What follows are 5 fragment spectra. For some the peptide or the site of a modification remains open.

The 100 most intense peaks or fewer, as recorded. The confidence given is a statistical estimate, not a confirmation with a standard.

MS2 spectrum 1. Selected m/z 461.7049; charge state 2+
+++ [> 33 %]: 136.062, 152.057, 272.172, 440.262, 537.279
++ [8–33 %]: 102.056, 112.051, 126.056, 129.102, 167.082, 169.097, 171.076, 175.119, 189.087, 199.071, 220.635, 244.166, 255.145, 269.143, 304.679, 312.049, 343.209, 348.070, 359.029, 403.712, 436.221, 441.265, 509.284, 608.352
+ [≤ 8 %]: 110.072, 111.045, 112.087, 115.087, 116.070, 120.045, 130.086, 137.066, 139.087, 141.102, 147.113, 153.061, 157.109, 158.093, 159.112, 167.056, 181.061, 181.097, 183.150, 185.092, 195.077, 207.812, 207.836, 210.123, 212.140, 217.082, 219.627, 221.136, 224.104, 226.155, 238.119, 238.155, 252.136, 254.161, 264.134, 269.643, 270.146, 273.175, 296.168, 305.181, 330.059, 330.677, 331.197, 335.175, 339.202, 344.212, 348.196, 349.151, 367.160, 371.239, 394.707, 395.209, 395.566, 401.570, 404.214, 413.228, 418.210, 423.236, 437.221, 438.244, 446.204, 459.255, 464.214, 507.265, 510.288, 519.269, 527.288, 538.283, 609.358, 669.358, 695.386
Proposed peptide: ESVS[Phospho]PAPR
Confidence in the match: secure, 99%
Not ruled out: -
Cleavages seen: 5 of 7 | Taxon: Neurospora crassa | Residues whose order the peaks leave open: E1-S2, V3-S4
Peak labels:
- y4, 440.26
- y2, 272.17
- y3, 343.21
- y2-NH3, 255.15
- y1, 175.12
- y5-H3PO4, 509.28
- y6-H3PO4, 608.35
- b2-H2O, 199.07
- y6-H3PO4++, 304.68
- a2, 189.09
- y4 13C, 441.27
- y4++, 220.64
- a1, 102.06
- y6-H3PO4 13C, 609.36
- b2, 217.08
- y5-H3PO4 13C, 510.29
- y7-H3PO4, 695.39
- R-NH3 immonium, 112.09
- y7-H3PO4++, 348.20
- y2 13C, 273.18
- y6-H3PO4++ 13C, 305.18
- y1-H2O, 157.11
- y1-NH3, 158.09
- y3 13C, 344.21
- y2-H2O, 254.16
- y4-NH3, 423.24
- y4++ 13C, 221.14

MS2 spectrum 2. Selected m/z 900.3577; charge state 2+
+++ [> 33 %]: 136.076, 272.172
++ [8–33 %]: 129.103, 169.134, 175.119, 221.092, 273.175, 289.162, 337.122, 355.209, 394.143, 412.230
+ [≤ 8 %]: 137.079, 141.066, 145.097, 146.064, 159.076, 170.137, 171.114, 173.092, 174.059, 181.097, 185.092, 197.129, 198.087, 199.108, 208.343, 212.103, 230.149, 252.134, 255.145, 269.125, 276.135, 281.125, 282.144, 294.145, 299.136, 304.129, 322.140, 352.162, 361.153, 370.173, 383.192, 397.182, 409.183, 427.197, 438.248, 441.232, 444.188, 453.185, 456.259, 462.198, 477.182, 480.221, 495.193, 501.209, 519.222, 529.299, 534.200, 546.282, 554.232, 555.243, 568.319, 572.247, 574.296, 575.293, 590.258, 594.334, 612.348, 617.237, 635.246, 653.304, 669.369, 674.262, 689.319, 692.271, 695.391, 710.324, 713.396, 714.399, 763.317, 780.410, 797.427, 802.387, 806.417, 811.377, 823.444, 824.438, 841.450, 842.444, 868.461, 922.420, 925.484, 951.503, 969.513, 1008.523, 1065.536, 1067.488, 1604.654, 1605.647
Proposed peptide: [Acetyl]-MYGTGT[Phospho]GAQTGVTT[Phospho]PR
Confidence in the match: favoured, 70%
Not ruled out: [Acetyl]-MYGT[Phospho]GTGAQTGVTT[Phospho]PR - outside chance, 25%
The fragments leave the site open.
Taxon: Neurospora crassa
Peak labels for the first candidate:
- y2, 272.17
- Y immonium, 136.08
- b3, 394.14
- b2, 337.12
- y1, 175.12
- y2 13C, 273.18
- y3-H3PO4, 355.21
- internal-YG, 221.09
- y6-H3PO4, 612.35
- y7-H3PO4, 713.40
- y6, 710.32
- y4, 554.23
- b7-H3PO4, 692.27
- y7, 811.38
- internal-YGT, 322.14
- internal-YGT-H2O, 304.13
- y4-H3PO4, 456.26
- b5-H2O, 534.20
- internal-GT, 159.08
- y8-H3PO4, 841.45
- b4, 495.19
- y10, 1067.49
- y2-NH3, 255.15
- b6-H3PO4, 635.25
- y3, 453.19
- a1, 146.06
- Y immonium 13C, 137.08
- y5, 653.30
- b1, 174.06
- y7-H3PO4 13C, 714.40
- y10-H3PO4, 969.51
- b8-H3PO4, 763.32
- b4-H2O, 477.18
- internal-GT-H2O, 141.07

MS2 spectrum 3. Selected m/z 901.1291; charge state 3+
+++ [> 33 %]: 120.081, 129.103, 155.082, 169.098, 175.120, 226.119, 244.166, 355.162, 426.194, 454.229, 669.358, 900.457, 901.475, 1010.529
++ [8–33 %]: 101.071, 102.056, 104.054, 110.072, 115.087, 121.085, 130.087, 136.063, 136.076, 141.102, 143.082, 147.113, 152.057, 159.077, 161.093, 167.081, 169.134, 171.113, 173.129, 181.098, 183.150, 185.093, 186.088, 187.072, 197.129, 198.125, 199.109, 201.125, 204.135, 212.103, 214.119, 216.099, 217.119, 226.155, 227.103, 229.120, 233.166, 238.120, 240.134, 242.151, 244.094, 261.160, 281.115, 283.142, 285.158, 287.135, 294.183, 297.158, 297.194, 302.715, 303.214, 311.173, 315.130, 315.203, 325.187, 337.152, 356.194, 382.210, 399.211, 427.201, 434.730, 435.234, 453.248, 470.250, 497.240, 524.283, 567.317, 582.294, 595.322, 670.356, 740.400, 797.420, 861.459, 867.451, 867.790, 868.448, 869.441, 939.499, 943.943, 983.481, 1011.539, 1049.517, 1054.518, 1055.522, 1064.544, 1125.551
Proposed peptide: DATKPAAAAAAAPGAVELAANEAPQEAPK
Confidence in the match: secure, 99%
Not ruled out: -
Cleavages seen: 13 of 28 | Taxon: Neurospora crassa | Residues whose order the peaks leave open: D1-A2, T3-A9, P13-L18, N21-E22, P24-E26
Peak labels:
- internal-APG, 226.12
- y1-H2O, 129.10
- y6, 669.36
- y2, 244.17
- b12, 1010.53
- internal-PGAVE, 454.23
- internal-PQE, 355.16
- y1, 147.11
- internal-PGAV, 325.19
- b10++, 434.73
- y7, 740.40
- y3-H2O, 297.19
- b11++, 470.25
- b9++, 399.21
- y3, 315.20
- y1-NH3, 130.09
- y10, 1054.52
- Q immonium, 101.07
- b12 13C, 1011.54
- internal-PAA, 240.13
- y9, 983.48
- b10, 868.45
- internal-PAAA, 311.17
- b11, 939.50
- b9, 797.42
- y6 13C, 670.36
- y2-H2O, 226.16
- internal-PQE-H2O, 337.15
- y11, 1125.55
- b2, 187.07
- internal-PAAAA, 382.21
- E immonium, 102.06
- internal-APQ, 297.16
- internal-AAAA, 285.16
- internal-PGAVEL, 567.32
- internal-PAAAAA, 453.25
- internal-AAA, 214.12
- a2, 159.08
- internal-ANE, 315.13
- y10 13C, 1055.52
- b10++ 13C, 435.23

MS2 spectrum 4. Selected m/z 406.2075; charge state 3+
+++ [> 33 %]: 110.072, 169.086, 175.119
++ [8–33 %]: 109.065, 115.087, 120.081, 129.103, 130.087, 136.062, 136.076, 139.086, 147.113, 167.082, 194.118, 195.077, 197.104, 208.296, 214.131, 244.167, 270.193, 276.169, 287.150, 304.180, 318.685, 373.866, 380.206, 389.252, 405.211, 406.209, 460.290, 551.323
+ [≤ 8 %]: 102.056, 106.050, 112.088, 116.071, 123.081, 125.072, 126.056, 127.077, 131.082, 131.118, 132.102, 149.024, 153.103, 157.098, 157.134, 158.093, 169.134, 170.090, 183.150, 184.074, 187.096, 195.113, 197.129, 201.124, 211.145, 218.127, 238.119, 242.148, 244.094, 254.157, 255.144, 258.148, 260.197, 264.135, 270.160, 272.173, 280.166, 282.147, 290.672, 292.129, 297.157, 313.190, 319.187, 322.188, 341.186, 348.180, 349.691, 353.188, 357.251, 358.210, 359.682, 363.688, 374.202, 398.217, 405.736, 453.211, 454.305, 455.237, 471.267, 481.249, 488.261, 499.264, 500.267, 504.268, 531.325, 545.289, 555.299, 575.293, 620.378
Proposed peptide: GRPSTPS[Phospho]PPLK
Confidence in the match: probable, 90%
Not ruled out: -
Cleavages seen: 7 of 10 | Taxon: Neurospora crassa | Residues whose order the peaks leave open: G1-R2, P3-S4, P6-S7
Peak labels:
- y1-H2O, 129.10
- y1, 147.11
- b2-NH3, 197.10
- y1-NH3, 130.09
- b2, 214.13
- precursor+++, 406.21
- b4-H2O, 380.21
- R-NH3 immonium, 112.09
- y4, 454.31
- b4, 398.22
- a5, 471.27
- b5, 499.26
- y3, 357.25
- y6-H3PO4, 620.38
- b5 13C, 500.27
- y6++, 359.68
- b5-H2O, 481.25
- y2, 260.20

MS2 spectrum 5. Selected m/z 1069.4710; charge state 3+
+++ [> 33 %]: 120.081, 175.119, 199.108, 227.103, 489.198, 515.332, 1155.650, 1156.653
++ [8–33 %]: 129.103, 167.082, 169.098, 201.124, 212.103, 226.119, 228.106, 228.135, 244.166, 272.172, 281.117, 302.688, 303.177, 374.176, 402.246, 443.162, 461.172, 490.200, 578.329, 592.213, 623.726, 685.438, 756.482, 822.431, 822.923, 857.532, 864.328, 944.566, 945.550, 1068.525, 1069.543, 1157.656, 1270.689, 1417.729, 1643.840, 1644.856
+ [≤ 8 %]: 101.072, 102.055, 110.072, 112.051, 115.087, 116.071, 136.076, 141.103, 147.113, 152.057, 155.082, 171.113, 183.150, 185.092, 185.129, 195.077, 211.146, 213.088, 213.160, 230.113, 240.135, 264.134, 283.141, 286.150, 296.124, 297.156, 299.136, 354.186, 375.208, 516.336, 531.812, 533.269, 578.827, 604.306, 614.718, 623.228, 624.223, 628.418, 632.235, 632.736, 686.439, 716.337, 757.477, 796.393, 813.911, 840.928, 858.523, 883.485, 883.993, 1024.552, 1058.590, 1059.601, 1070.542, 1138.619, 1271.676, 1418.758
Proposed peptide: QTTM[Oxidation]MSNAS[Phospho]DDTAIPEFDPNSTAGILVQR
Confidence in the match: uncertain, 55%
Not ruled out: QTTM[Oxidation]MSNASDDT[Phospho]AIPEFDPNSTAGILVQR - outside chance, 30%; QTTM[Oxidation]MS[Phospho]NASDDTAIPEFDPNSTAGILVQR - outside chance, 10%
The fragments leave the site open.
Taxon: Neurospora crassa
Peak labels for the first candidate:
- y11, 1155.65
- internal-PE, 227.10
- internal-PEFD, 489.20
- y11 13C, 1156.65
- internal-PE-CO, 199.11
- y4, 515.33
- F immonium, 120.08
- y1, 175.12
- y6, 685.44
- b2-H2O, 212.10
- b4-NH3, 461.17
- y15, 1643.84
- y2, 303.18
- y7, 756.48
- y9, 944.57
- y3, 402.25
- y15++, 822.43
- y12, 1270.69
- y8, 857.53
- b5-NH3, 592.21
- internal-PEFD 13C, 490.20
- y11 13C2, 1157.66
- y11++, 578.33
- b8-NH3, 864.33
- internal-VQ, 228.14
- y13, 1417.73
- internal-PE 13C, 228.11
- y15 13C, 1644.86
- b2-NH3, 213.09
- y11-NH3, 1138.62
- y10, 1058.59
- y4 13C, 516.34
- a1, 101.07
- internal-PNS, 299.14
- b2, 230.11
- y6 13C, 686.44
- internal-IP-CO, 183.15
- E immonium, 102.06
- internal-AI, 185.13
- internal-LV, 213.16
- internal-GI, 171.11
- y2-NH3, 286.15
- y10 13C, 1059.60
- internal-IP, 211.15
- y5, 628.42
- y11++ 13C, 578.83
- y15-NH3++, 813.91

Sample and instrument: The origin of the sample is Neurospora crassa. The protease here was trypsin. The instrument was Q Exactive.